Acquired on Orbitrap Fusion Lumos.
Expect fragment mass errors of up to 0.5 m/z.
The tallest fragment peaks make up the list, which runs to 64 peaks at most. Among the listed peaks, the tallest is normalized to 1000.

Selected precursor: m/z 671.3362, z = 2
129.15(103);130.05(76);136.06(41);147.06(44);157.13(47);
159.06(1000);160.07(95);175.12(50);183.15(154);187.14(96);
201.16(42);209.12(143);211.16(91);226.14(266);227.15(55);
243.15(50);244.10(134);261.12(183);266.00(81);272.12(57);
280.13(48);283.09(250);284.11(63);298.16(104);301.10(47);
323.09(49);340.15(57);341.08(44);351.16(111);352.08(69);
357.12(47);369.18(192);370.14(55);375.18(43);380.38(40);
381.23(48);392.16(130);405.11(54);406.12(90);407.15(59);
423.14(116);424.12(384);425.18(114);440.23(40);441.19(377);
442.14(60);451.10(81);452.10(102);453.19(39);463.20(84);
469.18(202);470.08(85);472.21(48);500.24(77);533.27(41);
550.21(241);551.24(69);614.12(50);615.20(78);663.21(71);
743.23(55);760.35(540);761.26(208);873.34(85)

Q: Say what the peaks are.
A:
| m/z | ion |
|---|---|
| 129.15 | y1-H2O |
| 147.06 | y1 |
| 159.06 | immonium W |
| 209.12 | b2-NH3 |
| 226.14 | b2 |
| 243.15 | y2-H2O |
| 244.10 | y2-NH3 |
| 261.12 | y2 |
| 266.00 | b3-NH3 |
| 283.09 | b3 |
| 375.18 | y3-NH3 |
| 392.16 | y3 |
| 441.19 | a4 |
| 451.10 | b4-H2O |
| 452.10 | b4-NH3 |
| 453.19 | b4-NH3 13C |
| 463.20 | y4 |
| 469.18 | b4 |
| 470.08 | b4 13C |
| 533.27 | y5-NH3 |
| 550.21 | y5 |
| 551.24 | y5 13C |
| 760.35 | y7 |
| 761.26 | y7 13C |
| 873.34 | y8 |

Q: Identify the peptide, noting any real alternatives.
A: [Ammonia-loss]-QNGWLPISAMNK (very strong, 99%)

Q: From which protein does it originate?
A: NADH dehydrogenase [ubiquinone] flavoprotein 2, mitochondrial (Ndufv2, Q9D6J6), residues 88 to 99.

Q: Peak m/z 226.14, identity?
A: The annotation at m/z 226.14 is b2, which stands for the first 2 residues (QN), charge 1+.

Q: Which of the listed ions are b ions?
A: b2, b3 and b4.

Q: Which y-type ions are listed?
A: y1, y2, y3, y4, y5, y7 and y8.